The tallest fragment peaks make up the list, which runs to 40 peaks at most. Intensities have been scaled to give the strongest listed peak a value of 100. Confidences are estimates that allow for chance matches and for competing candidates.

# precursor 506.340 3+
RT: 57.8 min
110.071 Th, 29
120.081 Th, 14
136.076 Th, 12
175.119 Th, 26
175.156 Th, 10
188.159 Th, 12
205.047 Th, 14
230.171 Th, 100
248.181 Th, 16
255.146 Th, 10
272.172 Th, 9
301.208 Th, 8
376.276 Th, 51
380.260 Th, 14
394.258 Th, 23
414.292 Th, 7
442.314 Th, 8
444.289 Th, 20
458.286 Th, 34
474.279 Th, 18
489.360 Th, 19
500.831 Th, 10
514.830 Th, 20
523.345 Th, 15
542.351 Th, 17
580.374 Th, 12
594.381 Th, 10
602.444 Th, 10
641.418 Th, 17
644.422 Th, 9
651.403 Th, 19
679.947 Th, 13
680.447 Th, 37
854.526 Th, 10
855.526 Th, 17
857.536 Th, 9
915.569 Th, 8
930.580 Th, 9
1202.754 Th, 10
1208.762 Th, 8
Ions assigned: [(376.276, "y1+"), (489.360, "y2+"), (602.444, "y3+"), (930.580, "y6+"), (394.258, "b3++"), (915.569, "b4+"), (458.286, "b4++"), (514.830, "b5++"), (230.171, "whole tag")]
Best candidate: [TMT6plex]-K[TMT6plex]AEQLIK[TMT6plex]
Posterior probability: 0.70
Lower-ranked matches: [TMT6plex]-K[TMT6plex]NVDLLK[TMT6plex] (prob. 0.25)
Observed mass: 1515.998 Da

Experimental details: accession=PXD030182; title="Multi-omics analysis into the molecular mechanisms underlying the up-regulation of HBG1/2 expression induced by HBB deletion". Sample origin: Homo sapiens. The study asks how homozygous knockout of HBB in the human erythroid progenitor cell line HUDEP2 leads to up-regulation of HBG1/2 (fetal globin). Wild-type and HBB-knockout cells (three biological replicates each) were compared by ATAC-seq, RNA-seq, TMT-labelled proteomics and TiO2-enriched phosphoproteomics. Experimental condition: strain: HUDEP2; material: cells; mixed conditions: wild type and HBB knockout. Digest: trypsin. Tandem mass spectra were obtained on LTQ Orbitrap by means of HCD fragmentation.